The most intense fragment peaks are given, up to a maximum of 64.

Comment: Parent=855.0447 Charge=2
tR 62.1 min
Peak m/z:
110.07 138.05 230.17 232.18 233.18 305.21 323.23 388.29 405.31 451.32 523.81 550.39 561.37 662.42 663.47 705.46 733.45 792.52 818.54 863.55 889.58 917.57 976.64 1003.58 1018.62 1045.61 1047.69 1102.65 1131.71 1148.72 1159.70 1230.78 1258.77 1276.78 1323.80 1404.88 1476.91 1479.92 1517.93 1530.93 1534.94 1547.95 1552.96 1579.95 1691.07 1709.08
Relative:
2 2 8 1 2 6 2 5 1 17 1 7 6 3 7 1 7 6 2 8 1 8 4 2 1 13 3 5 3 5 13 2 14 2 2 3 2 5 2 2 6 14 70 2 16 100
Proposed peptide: K[+304.2071]QTALAELVK[+304.2071] (90%); else [+304.2071]-KQTALAELVK[+304.2071] (10%)
These differ only in where the modification sits.
Modifications: a TMTpro tag on K1 and a TMTpro tag on K10 | Monoisotopic mass: 1708.0744 Da | Matched intensity: 56% | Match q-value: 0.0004 | Observed mass: 1708.075 Da | Stretches of unproven order: none
Annotation under the best match:
305.21	intact tag
405.31	a1
451.32	y1
523.81	b7^2+
550.39	y2
561.37	b2
662.42	b3
663.47	y3
705.46	a4
733.45	b4
792.52	y4
863.55	y5
889.58	a6
917.57	b6
976.64	y6
1131.71	a8
1148.72	y8
1159.70	b8
1230.78	a9
1258.77	b9
1276.78	y9
1709.08	parent

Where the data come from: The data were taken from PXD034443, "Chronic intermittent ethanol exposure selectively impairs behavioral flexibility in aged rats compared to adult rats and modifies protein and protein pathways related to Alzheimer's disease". Sample source (organism): Rattus norvegicus. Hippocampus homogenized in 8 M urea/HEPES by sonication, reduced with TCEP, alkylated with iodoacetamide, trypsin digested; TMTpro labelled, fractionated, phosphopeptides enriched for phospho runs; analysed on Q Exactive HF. Experimental condition: material: hippocampus; time: young adult (8 weeks old at start); tmt mix: ethanol gavage and water gavage rats; fraction: 6. Peptides were produced with trypsin as the protease. Instrument for these spectra: Q Exactive HF.